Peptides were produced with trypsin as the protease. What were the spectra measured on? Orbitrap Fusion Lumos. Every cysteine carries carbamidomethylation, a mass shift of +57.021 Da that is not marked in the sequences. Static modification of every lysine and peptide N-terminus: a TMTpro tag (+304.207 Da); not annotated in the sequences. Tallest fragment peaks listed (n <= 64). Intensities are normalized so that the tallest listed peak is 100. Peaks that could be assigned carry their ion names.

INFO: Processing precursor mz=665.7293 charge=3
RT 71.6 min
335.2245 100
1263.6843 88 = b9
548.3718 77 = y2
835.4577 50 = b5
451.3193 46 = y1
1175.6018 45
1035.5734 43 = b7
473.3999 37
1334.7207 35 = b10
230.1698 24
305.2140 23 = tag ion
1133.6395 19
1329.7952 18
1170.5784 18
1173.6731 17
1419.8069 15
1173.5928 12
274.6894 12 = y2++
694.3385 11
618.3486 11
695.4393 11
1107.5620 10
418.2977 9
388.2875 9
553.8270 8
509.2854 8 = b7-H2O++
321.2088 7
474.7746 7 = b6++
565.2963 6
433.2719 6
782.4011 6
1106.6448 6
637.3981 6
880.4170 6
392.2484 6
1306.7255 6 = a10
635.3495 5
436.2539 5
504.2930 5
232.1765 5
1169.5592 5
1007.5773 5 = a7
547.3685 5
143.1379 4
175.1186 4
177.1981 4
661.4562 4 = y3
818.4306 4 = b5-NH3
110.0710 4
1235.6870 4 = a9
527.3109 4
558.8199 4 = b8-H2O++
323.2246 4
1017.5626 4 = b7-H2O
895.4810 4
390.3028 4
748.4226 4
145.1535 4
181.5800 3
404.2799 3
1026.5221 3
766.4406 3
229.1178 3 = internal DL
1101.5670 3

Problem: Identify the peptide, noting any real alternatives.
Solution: RGTTDLSVEALPK (confidence 0.99)

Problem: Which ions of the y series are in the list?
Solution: y1, y2 and y3.

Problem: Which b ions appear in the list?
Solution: b5, b6, b7, b9 and b10.